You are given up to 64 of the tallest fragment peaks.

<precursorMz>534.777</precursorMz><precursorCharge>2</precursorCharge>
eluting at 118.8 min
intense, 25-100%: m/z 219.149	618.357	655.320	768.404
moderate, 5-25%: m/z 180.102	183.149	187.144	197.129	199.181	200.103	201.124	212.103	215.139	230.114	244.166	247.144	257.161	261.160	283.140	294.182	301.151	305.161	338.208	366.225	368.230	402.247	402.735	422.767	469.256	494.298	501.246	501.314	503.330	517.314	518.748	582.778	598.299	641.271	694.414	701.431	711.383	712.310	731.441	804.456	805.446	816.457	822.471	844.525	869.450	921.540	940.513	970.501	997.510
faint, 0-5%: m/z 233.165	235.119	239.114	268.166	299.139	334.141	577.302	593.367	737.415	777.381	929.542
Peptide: AGATIGEFFR (99%)
Monoisotopic mass: 1067.5400 Da
Matched intensity: 32%
Protein match: ATP synthase subunit alpha (atpA, Q8KAW8)
Residues: 243-252
Organism: Chlorobaculum tepidum
Termini: one end was not made by the enzyme
Fragment assignments: 469.256 y3, 598.299 y4, 655.320 y5, 768.404 y6, 869.450 y7, 997.510 y9, 200.103 b3, 301.151 b4, 305.161 y2-NH3, 283.140 b4-H2O, 212.103 internal GAT-H2O, 230.114 internal GAT, 334.141 internal GEF

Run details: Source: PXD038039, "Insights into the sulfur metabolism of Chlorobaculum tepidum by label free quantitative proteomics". The sample under study is from Chlorobaculum tepidum TLS. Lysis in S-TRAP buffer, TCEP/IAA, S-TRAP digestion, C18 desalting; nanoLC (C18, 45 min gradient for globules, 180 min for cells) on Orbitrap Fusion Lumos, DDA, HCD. Digested with trypsin. Frag. method: HCD.